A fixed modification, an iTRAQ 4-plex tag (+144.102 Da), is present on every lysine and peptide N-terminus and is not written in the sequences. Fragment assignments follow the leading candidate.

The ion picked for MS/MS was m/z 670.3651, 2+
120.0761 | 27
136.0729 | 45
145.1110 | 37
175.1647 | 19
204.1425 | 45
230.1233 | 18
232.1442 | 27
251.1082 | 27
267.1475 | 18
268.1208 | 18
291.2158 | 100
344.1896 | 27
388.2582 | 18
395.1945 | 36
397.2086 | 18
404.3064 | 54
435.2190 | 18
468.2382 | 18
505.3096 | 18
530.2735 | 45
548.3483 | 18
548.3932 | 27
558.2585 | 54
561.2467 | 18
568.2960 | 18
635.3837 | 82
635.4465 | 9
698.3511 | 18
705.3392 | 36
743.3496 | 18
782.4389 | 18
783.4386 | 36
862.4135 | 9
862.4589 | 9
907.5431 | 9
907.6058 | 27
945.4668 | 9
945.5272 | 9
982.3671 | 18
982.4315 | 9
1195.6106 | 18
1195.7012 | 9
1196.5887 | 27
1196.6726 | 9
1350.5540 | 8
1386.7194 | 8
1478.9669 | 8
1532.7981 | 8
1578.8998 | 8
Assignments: imm Y 136.0729, intact tag 145.1110, a1 204.1425, b1 232.1442, y1 291.2158, b2 395.1945, y2 404.3064, a3 530.2735, y4 548.3483, b3 558.2585, y5 635.3837, b4 705.3392, y6 782.4389, y7 945.5272
Proposed peptide: SYYFSGSLK
Estimated probability: 0.99
Mods: only the fixed ones; Chemical formula: C58[13C]6H94N12[15N]2O17; Calculated monoisotopic mass: 1338.7063 Da; Mass error: +6.9 ppm; Explained intensity: 51%; Bonds covered: 7 of 8; Measured neutral mass: 1338.716 Da

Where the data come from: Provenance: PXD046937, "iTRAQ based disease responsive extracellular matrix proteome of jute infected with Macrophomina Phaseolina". Species of origin: Corchorus olitorius. The sample: run type: fraction series; material: seedling extracellular matrix; extract: CaCl2-extracted cell wall proteins; itraq mix: uninfected control (114), Macrophomina phaseolina infected 24 h (115), 48 h (116), 96 h (117); fraction: SCX fraction 7. The enzyme used for digestion was trypsin. The measurements were made on TripleTOF 6600.